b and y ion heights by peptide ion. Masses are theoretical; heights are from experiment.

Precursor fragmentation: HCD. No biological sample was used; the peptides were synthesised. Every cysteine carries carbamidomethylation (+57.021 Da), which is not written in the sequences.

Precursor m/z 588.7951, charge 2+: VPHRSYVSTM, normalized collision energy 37
150.0583|904 (y1)
197.1284|178 (b2)
251.1060|822 (y2)
334.1874|109 (b3)
338.1380|50 (y3)
370.6956|534 (b6(2+))
420.2298|57 (b7(2+))
490.2885|94 (b4)
490.7346|99 (y8(2+))
539.2609|56 (y9(2+))
577.3205|130 (b5)
740.3839|1000 (b6)
839.4523|333 (b7)
843.4029|298 (y7)
926.4843|154 (b8)
980.4619|646 (y8)
1077.5146|413 (y9)

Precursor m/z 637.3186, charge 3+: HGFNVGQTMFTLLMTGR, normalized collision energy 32
175.1190|118 (y1)
195.0876|54 (b2)
232.1404|145 (y2)
278.1373|27 (b5(2+))
289.1600|25 (y5(2+))
306.6481|119 (b6(2+))
333.1881|323 (y3)
342.1561|26 (b3)
370.6774|54 (b7(2+))
421.2012|325 (b8(2+))
456.1990|252 (b4)
464.2286|876 (y4)
486.7214|35 (b9(2+))
555.2674|378 (b5)
577.3126|1000 (y5)
610.7795|90 (b11(2+))
612.2889|269 (b6)
690.3967|564 (y6)
740.3475|361 (b7)
791.4444|757 (y7)
841.3951|486 (b8)
938.5128|894 (y8)
972.4356|310 (b9)
1069.5533|179 (y9)
1119.5040|84 (b10)
1170.6010|133 (y10)
1220.5518|71 (b11)
1333.6357|25 (b12)

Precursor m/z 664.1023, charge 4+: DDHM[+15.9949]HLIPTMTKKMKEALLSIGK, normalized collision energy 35
147.1128|1000 (y1)
204.1343|338 (y2)
317.2183|104 (y3)
326.6108|211 (b5(2+))
383.1529|647 (b6(2+))
404.2504|225 (y4)
439.6949|146 (b7(2+))
515.1555|108 (b4)
517.3344|105 (y5)
592.6756|345 (y16(3+))
609.3679|77 (y11(2+))
652.2144|557 (b5)
765.2985|331 (b6)
789.4595|205 (y14(2+))
830.4982|132 (y8)
839.9833|187 (y15(2+))
878.3825|151 (b7)
888.5097|649 (y16(2+))